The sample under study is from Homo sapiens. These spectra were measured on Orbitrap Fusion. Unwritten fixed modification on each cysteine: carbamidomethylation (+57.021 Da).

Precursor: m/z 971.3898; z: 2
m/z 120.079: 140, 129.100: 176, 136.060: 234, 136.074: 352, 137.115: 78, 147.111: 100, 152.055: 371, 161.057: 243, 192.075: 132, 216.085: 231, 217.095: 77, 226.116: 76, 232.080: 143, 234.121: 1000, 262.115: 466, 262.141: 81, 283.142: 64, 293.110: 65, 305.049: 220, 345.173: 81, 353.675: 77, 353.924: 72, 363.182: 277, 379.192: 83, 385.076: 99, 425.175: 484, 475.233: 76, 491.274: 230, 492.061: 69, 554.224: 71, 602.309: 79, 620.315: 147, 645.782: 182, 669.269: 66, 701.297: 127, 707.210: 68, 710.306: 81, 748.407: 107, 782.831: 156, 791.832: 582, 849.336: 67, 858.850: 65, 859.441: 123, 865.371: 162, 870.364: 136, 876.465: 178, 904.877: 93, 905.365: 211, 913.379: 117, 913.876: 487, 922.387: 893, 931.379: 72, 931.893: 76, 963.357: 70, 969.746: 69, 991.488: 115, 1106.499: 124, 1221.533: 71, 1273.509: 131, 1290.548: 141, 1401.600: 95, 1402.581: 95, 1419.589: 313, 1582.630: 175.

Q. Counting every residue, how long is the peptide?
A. Number of residues: 15.

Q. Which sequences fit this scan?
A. NFYES(+79.97)DDDQKEKTDK - 99%

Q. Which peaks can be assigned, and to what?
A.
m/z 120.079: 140 [Imm-F], 129.100: 176 [y1-H2O], 136.060: 234 [?], 136.074: 352 [Imm-Y], 137.115: 78 [?], 147.111: 100 [y1], 152.055: 371 [?], 161.057: 243 [?], 192.075: 132 [?], 216.085: 231 [?], 217.095: 77 [?], 226.116: 76 [?], 232.080: 143 [?], 234.121: 1000 [a2], 262.115: 466 [b2], 262.141: 81 [?], 283.142: 64 [?], 293.110: 65 [int YE], 305.049: 220 [?], 345.173: 81 [y3-H2O], 353.675: 77 [?], 353.924: 72 [?], 363.182: 277 [y3], 379.192: 83 [?], 385.076: 99 [?], 425.175: 484 [b3], 475.233: 76 [?], 491.274: 230 [y4], 492.061: 69 [?], 554.224: 71 [?], 602.309: 79 [y5-H2O], 620.315: 147 [y5], 645.782: 182 [y11-H3PO4++], 669.269: 66 [?], 701.297: 127 [?], 707.210: 68 [?], 710.306: 81 [y12-H3PO4++], 748.407: 107 [y6], 782.831: 156 [?], 791.832: 582 [b13-H3PO4++], 849.336: 67 [b14-H3PO4++], 858.850: 65 [?], 859.441: 123 [y7-NH3], 865.371: 162 [y14-H3PO4++], 870.364: 136 [?], 876.465: 178 [y7], 904.877: 93 [?], 905.365: 211 [?], 913.379: 117 [?], 913.876: 487 [?], 922.387: 893 [prec-H3PO4++], 931.379: 72 [?], 931.893: 76 [?], 963.357: 70 [?], 969.746: 69 [?], 991.488: 115 [y8], 1106.499: 124 [?], 1221.533: 71 [y10], 1273.509: 131 [?], 1290.548: 141 [y11-H3PO4], 1401.600: 95 [?], 1402.581: 95 [?], 1419.589: 313 [y12-H3PO4], 1582.630: 175 [b13-H3PO4].

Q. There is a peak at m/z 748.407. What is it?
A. m/z 748.407 is labelled y6, which refers to the last 6 residues (KEKTDK), charge 1+.

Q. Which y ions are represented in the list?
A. y1, y3, y4, y5, y6, y7, y8 and y10.

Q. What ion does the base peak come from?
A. The identity of the m/z 234.121 peak is a2: the first 2 residues (NF), charge 1+, minus CO.

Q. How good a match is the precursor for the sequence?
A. m/z calculated: 971.3911. Resulting error: -1.4 ppm.